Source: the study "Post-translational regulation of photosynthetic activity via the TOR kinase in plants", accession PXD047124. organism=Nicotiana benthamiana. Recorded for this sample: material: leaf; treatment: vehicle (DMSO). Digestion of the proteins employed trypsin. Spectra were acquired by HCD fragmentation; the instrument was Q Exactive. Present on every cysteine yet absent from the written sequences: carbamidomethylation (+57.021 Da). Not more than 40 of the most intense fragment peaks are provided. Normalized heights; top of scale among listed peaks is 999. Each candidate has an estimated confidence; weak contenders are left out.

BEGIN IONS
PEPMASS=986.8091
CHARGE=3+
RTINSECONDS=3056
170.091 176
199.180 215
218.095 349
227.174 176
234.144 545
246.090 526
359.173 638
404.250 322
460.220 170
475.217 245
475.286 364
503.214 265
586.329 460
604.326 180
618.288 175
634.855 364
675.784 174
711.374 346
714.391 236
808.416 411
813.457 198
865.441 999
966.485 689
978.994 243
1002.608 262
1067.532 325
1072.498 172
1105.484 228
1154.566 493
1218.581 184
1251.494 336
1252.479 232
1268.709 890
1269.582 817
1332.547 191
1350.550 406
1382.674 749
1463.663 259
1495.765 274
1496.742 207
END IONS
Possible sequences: {"NMITGTSQ[Deamidated]ADCAVLIIDSTTGGFEAGISK": "90%"}
PTMs: deamidation on Q8
Theoretical neutral mass: 2957.3998 Da
Precursor mass error: +1.9 ppm
Intensity explained: 65%
Bonds covered: 18 of 28
Observed mass: 2957.405 Da
Order not fixed by the main ion series: N1-M2, G5-T6, S7-A12, G22-F23, G26-I27, S28-K29
Assignments: LI-CO internal = 199.18 | a2 = 218.10 | LI internal = 227.17 | y2 = 234.14 | b2 = 246.09 | b3 = 359.17 | y4 = 404.25 | b4 = 460.22 | y5 = 475.29 | y6 = 604.33 | b6 = 618.29 | y8 = 808.42 | y9 = 865.44 | y10 = 966.49 | y11 = 1067.53 | y12 = 1154.57 | b12 = 1251.49 | y13 = 1269.58 | b13-H2O = 1332.55 | b13 = 1350.55 | y14 = 1382.67 | y15 = 1495.77